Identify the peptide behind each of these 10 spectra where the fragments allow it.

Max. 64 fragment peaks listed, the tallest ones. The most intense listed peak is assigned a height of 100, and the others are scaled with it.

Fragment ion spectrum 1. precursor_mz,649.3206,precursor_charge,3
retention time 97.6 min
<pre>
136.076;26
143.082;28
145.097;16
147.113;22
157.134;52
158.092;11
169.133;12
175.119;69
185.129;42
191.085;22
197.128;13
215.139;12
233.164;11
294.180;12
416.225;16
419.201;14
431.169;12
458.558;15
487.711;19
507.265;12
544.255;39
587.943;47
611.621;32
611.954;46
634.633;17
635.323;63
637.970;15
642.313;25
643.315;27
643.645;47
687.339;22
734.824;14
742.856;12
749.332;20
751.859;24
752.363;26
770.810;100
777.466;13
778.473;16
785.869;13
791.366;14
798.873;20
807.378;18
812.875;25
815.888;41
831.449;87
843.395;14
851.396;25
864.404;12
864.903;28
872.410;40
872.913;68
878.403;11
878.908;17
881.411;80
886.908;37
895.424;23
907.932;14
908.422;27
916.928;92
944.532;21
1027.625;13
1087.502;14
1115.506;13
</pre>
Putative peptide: LAMQEFMILPVGAANFR, carrying a potassium ion in place of a proton (+37.956 Da) at an undetermined site 90%
Organism: Homo sapiens
Peaks accounted for:
  175.12 y1+
  507.27 y4+
  635.32 y6+
  831.45 y8+
  416.23 y8++
  944.53 y9+
  751.86 y13++
  815.89 y14++
  881.41 y15++
  587.94 y15+++
  916.93 y16++
  611.62 y16+++
  185.13 b2+
  1115.51 b9+
  158.09 y1-NH3+
  419.20 y3-NH3+
  742.86 y13-H2O++
  807.38 y14-NH3++
  872.41 y15-H2O++
  872.91 y15-NH3++
  907.93 y16-H2O++
  908.42 y16-NH3++
  157.13 a2+
  1087.50 a9+
  643.32 precursor-H2O+++
  643.65 precursor-NH3+++
  143.08 internal AA
  169.13 internal PV-CO
  197.13 internal PV
  611.95 y16+++ isotope
  752.36 y13++ isotope

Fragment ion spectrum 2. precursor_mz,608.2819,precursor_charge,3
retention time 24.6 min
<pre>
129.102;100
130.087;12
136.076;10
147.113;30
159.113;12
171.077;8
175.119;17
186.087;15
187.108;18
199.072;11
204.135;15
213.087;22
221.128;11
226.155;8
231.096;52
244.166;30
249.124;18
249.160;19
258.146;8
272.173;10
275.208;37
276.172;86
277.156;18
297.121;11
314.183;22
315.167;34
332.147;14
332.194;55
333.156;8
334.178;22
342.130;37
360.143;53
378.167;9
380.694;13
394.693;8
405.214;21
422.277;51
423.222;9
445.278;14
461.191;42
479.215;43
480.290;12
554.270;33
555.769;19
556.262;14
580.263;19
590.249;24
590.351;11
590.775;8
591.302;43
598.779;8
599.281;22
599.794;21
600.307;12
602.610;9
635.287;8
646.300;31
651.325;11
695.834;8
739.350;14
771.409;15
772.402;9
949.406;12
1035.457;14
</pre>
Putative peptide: NRPE[Carbamidomethyl]PHSDENGSTTPK 20% / [Carbamidomethyl]-NRPEPHSDENGSTTPK 10%
Too few site-determining ions to place the modification firmly.
Peaks accounted for (first sequence):
  147.11 y1+
  244.17 y2+
  1035.46 y10+
  635.29 y12++
  554.27 b4+
  651.33 b5+
  394.69 b6++
  129.10 y1-H2O+
  130.09 y1-NH3+
  226.16 y2-H2O+
  258.15 y5-H2O++
  602.61 precursor-NH3+++

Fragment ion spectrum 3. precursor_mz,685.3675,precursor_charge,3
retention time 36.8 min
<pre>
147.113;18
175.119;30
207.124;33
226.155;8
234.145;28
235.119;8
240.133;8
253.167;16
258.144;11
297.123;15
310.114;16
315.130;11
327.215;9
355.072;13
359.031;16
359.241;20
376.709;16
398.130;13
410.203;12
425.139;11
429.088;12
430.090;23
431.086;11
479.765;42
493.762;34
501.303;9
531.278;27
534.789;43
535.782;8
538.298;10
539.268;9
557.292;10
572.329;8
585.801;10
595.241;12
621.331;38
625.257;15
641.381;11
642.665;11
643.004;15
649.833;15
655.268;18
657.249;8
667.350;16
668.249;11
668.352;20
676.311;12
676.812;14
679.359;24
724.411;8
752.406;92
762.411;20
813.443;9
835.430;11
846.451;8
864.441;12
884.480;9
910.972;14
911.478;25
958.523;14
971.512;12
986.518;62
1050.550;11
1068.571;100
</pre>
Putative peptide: [Carbamidomethyl]-LRPEAQPHPSAGPKPAESK 60%
Peaks accounted for:
  147.11 y1+
  234.15 y2+
  531.28 y5+
  813.44 y8+
  884.48 y9+
  971.51 y10+
  1068.57 y11+
  534.79 y11++
  864.44 y17++
  327.22 b2+
  752.41 b6+
  376.71 b6++
  986.52 b8+
  493.76 b8++
  585.80 b10++
  621.33 b11++
  649.83 b12++
  762.41 b14++
  846.45 b16++
  910.97 b17++
  1050.55 y11-H2O+
  724.41 a6+
  958.52 a8+
  679.36 precursor-H2O+++
  207.12 internal PH-CO
  226.16 internal PK
  235.12 internal PH
  410.20 internal PSAGP
  538.30 internal PSAGPK
  911.48 b17++ isotope

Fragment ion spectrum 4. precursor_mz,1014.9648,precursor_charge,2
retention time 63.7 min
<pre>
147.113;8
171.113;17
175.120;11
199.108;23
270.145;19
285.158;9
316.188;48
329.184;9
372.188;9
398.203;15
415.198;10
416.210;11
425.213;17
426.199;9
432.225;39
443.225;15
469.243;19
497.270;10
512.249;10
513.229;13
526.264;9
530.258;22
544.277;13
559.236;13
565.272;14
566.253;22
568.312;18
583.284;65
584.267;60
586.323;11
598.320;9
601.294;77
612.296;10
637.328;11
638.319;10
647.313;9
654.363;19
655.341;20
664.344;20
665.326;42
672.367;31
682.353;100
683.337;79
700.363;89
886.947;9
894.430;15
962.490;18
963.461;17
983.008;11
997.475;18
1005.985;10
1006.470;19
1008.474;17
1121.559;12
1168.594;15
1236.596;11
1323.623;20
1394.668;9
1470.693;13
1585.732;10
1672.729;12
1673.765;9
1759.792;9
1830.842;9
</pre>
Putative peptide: TPASSDFSDLNTQTNW[Oxidation]TK 70%
Peaks accounted for:
  147.11 y1+
  665.33 y5+
  894.43 y7+
  1008.47 y8+
  1121.56 y9+
  1236.60 y10+
  1323.62 y11+
  1470.69 y12+
  1585.73 y13+
  1672.73 y14+
  1759.79 y15+
  1830.84 y16+
  199.11 b2+
  270.15 b3+
  559.24 b6+
  432.23 y3-H2O+
  647.31 y5-H2O+
  426.20 b5-H2O+
  171.11 a2+
  329.18 internal LNT

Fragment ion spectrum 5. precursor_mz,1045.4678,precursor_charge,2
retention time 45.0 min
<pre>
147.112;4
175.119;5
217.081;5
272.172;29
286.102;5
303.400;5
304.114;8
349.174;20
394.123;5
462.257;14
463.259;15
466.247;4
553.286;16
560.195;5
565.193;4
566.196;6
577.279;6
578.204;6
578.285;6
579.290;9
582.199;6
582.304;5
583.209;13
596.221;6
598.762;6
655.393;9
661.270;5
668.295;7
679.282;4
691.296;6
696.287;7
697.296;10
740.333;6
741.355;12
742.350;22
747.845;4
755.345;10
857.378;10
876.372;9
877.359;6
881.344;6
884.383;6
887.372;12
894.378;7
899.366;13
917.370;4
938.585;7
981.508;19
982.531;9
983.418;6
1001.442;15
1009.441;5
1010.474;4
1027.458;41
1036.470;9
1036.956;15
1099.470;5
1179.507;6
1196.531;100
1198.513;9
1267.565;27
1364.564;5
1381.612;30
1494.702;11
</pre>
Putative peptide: EYSSELNAPSQESDSH[Carbamidomethyl]PR 90%
Molecular formula: C85H128N26O36
Calculated monoisotopic mass: 2088.8985 Da
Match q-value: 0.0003
Organism: Homo sapiens
Peaks accounted for:
  175.12 y1+
  272.17 y2+
  466.25 y3+
  553.29 y4+
  755.35 y6+
  884.38 y7+
  1099.47 y9+
  1196.53 y10+
  598.76 y10++
  1267.57 y11+
  1381.61 y12+
  691.30 y12++
  1494.70 y13+
  747.85 y13++
  596.22 b5+
  894.38 b8+
  1179.51 y10-NH3+
  1364.56 y12-NH3+
  578.20 b5-H2O+
  876.37 b8-H2O+
  877.36 b8-NH3+
  1036.47 precursor-H2O++
  1036.96 precursor-NH3++
  217.08 internal SE
  286.10 internal SSE-H2O
  304.11 internal SSE

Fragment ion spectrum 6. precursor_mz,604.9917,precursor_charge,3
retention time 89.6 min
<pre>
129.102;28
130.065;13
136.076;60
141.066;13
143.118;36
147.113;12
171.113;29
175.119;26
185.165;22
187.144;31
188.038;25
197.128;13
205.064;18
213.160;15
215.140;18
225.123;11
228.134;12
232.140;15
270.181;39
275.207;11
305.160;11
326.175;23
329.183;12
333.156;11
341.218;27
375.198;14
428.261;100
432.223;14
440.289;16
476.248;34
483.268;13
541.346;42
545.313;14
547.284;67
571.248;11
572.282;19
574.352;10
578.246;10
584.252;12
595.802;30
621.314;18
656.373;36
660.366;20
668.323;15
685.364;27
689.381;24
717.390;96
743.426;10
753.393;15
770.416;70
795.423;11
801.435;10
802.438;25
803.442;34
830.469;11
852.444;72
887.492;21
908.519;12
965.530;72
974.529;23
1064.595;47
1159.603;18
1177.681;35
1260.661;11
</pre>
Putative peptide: GM[Oxidation]GGAFVLVLYDE[Carbamidomethyl]IKK 35% / GM[Oxidation]GGAFVLVLYDE[Carbamidomethyl]LKK 35%
The sequence fits with Ile and with Leu.
Peaks accounted for (first sequence):
  147.11 y1+
  275.21 y2+
  574.35 y4+
  689.38 y5+
  852.44 y6+
  965.53 y7+
  483.27 y7++
  1064.60 y8+
  1177.68 y9+
  205.06 b2+
  129.10 y1-H2O+
  141.07 b2-CH4SO+
  572.28 b7-CH4SO+
  685.36 b8-CH4SO+
  333.16 internal GGAF
  578.25 internal LYDE[Carbamidomethyl]
  136.08 imm Y

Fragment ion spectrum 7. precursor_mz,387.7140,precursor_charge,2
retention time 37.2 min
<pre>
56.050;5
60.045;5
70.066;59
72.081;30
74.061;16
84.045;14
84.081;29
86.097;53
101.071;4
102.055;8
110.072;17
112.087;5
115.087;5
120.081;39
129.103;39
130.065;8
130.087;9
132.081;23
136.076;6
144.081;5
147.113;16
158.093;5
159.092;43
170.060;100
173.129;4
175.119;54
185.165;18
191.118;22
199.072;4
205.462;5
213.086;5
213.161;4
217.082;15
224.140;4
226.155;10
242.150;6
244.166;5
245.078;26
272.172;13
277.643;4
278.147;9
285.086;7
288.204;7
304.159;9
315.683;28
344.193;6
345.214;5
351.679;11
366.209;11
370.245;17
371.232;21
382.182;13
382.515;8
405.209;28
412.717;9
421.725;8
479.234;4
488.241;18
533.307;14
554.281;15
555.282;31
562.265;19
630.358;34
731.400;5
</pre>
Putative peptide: unidentified

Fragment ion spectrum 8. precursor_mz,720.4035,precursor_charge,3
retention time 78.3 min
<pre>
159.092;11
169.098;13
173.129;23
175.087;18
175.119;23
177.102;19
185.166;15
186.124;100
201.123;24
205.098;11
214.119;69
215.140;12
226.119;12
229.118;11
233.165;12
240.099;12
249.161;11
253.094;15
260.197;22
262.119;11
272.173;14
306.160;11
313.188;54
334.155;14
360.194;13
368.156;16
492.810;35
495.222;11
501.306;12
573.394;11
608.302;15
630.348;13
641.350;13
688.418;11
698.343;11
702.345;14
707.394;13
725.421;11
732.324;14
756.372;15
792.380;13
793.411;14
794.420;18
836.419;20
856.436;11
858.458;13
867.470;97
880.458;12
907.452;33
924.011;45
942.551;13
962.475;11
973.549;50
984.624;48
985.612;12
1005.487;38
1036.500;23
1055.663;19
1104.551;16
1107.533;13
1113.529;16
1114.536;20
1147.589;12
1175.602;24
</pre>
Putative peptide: NVVLPTETEVAPAKDVTLLK, carrying a sodium ion in place of a proton (+21.982 Da) at an undetermined site 40%
Peaks accounted for:
  260.20 y2+
  573.39 y5+
  688.42 y6+
  984.62 y9+
  492.81 y9++
  1055.66 y10+
  867.47 y16++
  924.01 y17++
  973.55 y18++
  214.12 b2+
  313.19 b3+
  1005.49 b9+
  1104.55 b10+
  1175.60 b11+
  858.46 y16-H2O++
  186.12 a2+
  169.10 internal AP
  173.13 internal VT-CO
  201.12 internal VT
  215.14 internal TL
  229.12 internal EV

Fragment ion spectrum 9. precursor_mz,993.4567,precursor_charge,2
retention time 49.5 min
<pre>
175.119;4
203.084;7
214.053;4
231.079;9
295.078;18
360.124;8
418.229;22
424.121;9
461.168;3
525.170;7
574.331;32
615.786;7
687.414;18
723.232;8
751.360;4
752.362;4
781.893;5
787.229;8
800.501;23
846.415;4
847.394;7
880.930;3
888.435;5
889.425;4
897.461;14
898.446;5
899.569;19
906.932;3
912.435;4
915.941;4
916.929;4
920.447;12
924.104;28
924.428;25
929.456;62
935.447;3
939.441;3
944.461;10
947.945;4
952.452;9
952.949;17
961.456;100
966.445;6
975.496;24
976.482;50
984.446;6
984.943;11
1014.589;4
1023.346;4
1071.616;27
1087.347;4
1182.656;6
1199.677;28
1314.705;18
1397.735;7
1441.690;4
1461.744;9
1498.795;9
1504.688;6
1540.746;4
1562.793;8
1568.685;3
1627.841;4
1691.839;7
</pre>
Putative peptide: MM[Dioxidation]ETM[Oxidation]DQGDVIIRPSSK 55% / M[Dioxidation]METM[Oxidation]DQGDVIIRPSSK 35%
Too few site-determining ions to place the modification firmly.
Organism: Homo sapiens
Peaks accounted for (first sequence):
  418.23 y4+
  574.33 y5+
  687.41 y6+
  800.50 y7+
  899.57 y8+
  1014.59 y9+
  1071.62 y10+
  1199.68 y11+
  1314.71 y12+
  1461.74 y13+
  1562.79 y14+
  781.89 y14++
  1691.84 y15+
  846.42 y15++
  295.08 b2+
  424.12 b3+
  525.17 b4+
  787.23 b6+
  1087.35 b9+
  1568.69 b13+
  1182.66 y11-NH3+
  1397.74 y13-CH4SO+
  1498.80 y14-CH4SO+
  1627.84 y15-CH4SO+
  723.23 b6-CH4SO+
  1023.35 b9-CH4SO+
  1504.69 b13-CH4SO+
  961.46 precursor-CH4SO++
  984.45 precursor-H2O++
  984.94 precursor-NH3++

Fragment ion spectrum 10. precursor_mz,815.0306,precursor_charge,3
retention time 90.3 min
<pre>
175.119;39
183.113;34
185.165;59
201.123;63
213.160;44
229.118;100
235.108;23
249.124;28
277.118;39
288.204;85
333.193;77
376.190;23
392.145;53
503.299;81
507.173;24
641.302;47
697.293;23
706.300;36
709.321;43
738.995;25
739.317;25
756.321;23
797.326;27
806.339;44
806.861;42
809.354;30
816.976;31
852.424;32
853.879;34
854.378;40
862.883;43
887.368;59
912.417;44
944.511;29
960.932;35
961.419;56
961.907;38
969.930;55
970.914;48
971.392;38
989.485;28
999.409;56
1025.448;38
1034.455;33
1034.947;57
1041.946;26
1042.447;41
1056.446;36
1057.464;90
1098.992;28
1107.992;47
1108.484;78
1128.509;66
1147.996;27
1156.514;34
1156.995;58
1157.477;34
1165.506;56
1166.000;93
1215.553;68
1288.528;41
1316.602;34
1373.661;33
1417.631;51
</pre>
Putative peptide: IDFEDVIAEPEGTHSFDGIWK + a calcium ion in place of two protons (+37.947 Da) (site open) 90%
Organism: Homo sapiens
Peaks accounted for:
  333.19 y2+
  503.30 y4+
  852.42 y7+
  989.49 y8+
  706.30 y12++
  806.34 y14++
  862.88 y15++
  912.42 y16++
  969.93 y17++
  1034.46 y18++
  1107.99 y19++
  739.00 y19+++
  1165.51 y20++
  229.12 b2+
  376.19 b3+
  999.41 b18++
  697.29 y12-H2O++
  797.33 y14-H2O++
  853.88 y15-H2O++
  854.38 y15-NH3++
  960.93 y17-H2O++
  961.42 y17-NH3++
  1025.45 y18-H2O++
  1098.99 y19-H2O++
  1157.00 y20-NH3++
  201.12 a2+
  809.35 precursor-NH3+++
  185.17 internal VI-CO
  213.16 internal VI
  235.11 internal SF
  249.12 internal FE-CO
  277.12 internal FE
  392.15 internal DFE
  507.17 internal DFED
  1108.48 y19++ isotope
  1166.00 y20++ isotope

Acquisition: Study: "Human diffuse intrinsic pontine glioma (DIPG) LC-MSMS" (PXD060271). The sample material stems from Homo sapiens. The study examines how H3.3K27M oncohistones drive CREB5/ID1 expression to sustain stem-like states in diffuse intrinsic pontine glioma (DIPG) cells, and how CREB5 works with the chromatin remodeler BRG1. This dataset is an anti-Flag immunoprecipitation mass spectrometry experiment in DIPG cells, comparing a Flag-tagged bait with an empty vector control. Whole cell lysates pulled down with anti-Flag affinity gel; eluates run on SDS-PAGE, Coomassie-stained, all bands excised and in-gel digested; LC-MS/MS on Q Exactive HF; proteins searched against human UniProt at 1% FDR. Protease: trypsin. Note that the data were acquired on Q Exactive HF with HCD fragmentation.